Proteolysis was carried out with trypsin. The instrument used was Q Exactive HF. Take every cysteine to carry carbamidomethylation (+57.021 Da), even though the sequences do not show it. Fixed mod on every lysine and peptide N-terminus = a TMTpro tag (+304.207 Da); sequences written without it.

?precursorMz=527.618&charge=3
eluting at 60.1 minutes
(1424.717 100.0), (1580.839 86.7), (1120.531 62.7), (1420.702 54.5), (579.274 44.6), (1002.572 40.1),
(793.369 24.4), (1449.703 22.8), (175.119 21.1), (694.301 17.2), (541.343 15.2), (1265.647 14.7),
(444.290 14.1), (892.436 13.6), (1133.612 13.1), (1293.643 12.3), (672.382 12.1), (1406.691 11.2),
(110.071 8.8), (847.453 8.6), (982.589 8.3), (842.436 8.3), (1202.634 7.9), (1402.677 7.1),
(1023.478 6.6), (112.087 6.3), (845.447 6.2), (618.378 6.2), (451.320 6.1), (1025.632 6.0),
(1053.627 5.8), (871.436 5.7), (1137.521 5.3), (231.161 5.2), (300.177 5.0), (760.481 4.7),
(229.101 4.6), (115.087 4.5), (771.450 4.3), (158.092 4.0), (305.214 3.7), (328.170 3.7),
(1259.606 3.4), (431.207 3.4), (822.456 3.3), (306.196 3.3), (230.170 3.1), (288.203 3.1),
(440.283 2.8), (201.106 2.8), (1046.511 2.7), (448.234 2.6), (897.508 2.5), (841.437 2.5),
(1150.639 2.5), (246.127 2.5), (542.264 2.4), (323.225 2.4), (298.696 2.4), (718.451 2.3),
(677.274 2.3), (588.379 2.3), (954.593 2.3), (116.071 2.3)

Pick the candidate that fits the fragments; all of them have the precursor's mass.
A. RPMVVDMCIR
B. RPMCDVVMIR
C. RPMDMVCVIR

RPMVVDMCIR, option A. b and y ions matched to peaks: 13 for A, 7 for B and 7 for C.

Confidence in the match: confident, 99%
Interpreted peaks: y1 +R (175.12), y2 +I (288.20), y3 +C (448.23), y4 +M (579.27), y5 +D (694.30), y6 +V (793.37), y7 +V (892.44), y8 +M (1023.48), y9 +P (1120.53), b1^2 +R (231.16), b6 (1002.57), b7 +M (1133.61), b8 +C (1293.64), y1-NH3 (158.09), y3-NH3 (431.21), y5-NH3 (677.27), b2-NH3 (541.34), b3-NH3 (672.38), b4-NH3 (771.45), a8 (1265.65), prec (1580.84), int. PMV (328.17), int. PMVVD (542.26), R-NH3 immonium (112.09), whole tag (305.21)